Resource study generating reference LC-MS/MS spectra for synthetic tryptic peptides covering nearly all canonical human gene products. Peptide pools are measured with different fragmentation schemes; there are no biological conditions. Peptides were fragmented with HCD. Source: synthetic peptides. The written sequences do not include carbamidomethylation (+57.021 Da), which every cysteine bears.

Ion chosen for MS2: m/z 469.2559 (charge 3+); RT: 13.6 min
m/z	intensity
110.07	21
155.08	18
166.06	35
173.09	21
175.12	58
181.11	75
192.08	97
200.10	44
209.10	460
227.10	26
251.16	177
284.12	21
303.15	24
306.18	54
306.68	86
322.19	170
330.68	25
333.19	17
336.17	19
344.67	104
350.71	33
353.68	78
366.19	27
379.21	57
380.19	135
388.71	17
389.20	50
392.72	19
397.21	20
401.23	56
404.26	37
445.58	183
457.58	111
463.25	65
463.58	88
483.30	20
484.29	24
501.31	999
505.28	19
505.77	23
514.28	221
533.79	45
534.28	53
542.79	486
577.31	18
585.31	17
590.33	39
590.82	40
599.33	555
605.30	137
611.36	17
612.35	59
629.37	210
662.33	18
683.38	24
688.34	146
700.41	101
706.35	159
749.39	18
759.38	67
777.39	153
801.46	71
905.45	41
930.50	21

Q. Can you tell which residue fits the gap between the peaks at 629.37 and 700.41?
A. Between the peaks lies a gap of 71.04, matching alanine (A), for which the residue mass is 71.04.

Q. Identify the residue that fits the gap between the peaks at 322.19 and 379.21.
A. Observed difference: 57.02. Matching residue: glycine (G). Residue mass: 57.02.

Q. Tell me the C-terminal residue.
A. Arginine, symbol R.

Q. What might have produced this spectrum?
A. AHLGPETAQPTKR
Confidence: high

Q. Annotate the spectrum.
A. 501.31 [y4] | 599.33 [y11(2+)] | 542.79 [y10(2+)] | 209.10 [b2] | 514.28 [y9(2+)] | 629.37 [y5] | 445.58 [y12(3+)] | 251.16 [y4(2+)] | 322.19 [b3] | 706.35 [b7] | 777.39 [b8] | 688.34 [b7-H2O] | 605.30 [b6] | 380.19 [b8-H2O(2+)] | 344.67 [b7-H2O(2+)] | 700.41 [y6] | 463.58 [parent-NH3(3+)] | 306.68 [y5-NH3(2+)] | 353.68 [b7(2+)] | 181.11 [a2] | 801.46 [y7] | 759.38 [b8-H2O] | 463.25 [parent-H2O(3+)] | 612.35 [y5-NH3] | 175.12 [y1] | 379.21 [b4] | 401.23 [y7(2+)] | 306.18 [y5-H2O(2+)] | 534.28 [y10-NH3(2+)] | 389.20 [b8(2+)] | 533.79 [y10-H2O(2+)] | 200.10 [internal AQ] | 905.45 [b9] | 590.82 [y11-NH3(2+)] | 590.33 [y11-H2O(2+)] | 404.26 [y3] | 350.71 [y6(2+)] | 227.10 [internal PE] | 484.29 [y4-NH3] | 303.15 [b6(2+)] | 683.38 [y6-NH3] | 505.77 [y9-H2O(2+)+i] | 930.50 [y8] | 110.07 [Imm-H] | 173.09 [internal TA] | 284.12 [internal GPE] | 483.30 [y4-H2O] | 397.21 [internal LGPE] | 392.72 [y7-NH3(2+)] | 505.28 [y9-H2O(2+)] | 155.08 [internal GP] | 749.39 [a8] | 611.36 [y5-H2O]